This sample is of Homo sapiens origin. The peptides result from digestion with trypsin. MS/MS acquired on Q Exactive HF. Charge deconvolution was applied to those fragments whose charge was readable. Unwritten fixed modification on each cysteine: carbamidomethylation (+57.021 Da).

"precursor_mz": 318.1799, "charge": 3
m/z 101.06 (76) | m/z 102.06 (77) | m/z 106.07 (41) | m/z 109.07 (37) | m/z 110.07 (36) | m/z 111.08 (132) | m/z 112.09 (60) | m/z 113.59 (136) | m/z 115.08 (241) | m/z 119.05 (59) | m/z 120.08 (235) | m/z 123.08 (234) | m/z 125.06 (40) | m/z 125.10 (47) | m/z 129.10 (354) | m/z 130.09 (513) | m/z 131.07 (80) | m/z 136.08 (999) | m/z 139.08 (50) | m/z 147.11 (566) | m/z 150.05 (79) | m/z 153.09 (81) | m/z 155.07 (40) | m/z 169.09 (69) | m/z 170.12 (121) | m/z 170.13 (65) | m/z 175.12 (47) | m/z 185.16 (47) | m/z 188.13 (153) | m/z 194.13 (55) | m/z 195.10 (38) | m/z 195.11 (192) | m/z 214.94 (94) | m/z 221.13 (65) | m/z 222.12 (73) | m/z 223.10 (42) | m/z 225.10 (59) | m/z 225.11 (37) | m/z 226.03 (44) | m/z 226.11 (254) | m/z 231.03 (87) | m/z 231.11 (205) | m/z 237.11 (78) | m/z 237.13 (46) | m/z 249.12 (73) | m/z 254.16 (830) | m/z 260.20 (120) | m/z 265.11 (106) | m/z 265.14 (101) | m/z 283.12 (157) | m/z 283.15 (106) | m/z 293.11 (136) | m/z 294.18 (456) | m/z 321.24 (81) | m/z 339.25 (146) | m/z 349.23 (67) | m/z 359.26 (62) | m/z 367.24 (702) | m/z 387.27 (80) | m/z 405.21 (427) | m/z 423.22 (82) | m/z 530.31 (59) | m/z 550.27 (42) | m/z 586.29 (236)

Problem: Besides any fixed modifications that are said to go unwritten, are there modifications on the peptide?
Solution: The answer is no.

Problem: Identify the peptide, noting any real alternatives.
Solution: RPIYEFK (98%)

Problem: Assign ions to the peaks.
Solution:
- imm. E, 102.06
- imm. R-NH3, 112.09
- imm. F, 120.08
- y1-H2O, 129.10
- y1-NH3, 130.09
- imm. Y, 136.08
- y1, 147.11
- b3-H2O++, 175.12
- b2-NH3, 237.13
- b2, 254.16
- int. YE, 293.11
- y2, 294.18
- a3, 339.25
- b3-H2O, 349.23
- b3, 367.24
- y3-H2O, 405.21
- y3, 423.22
- b4, 530.31
- y4, 586.29

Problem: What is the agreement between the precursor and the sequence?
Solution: From the calculated m/z, 318.1799, an error of +0.1 ppm follows.

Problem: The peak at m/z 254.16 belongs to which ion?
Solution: It is b2 at m/z 254.16: the first 2 residues (RP), charge 1+.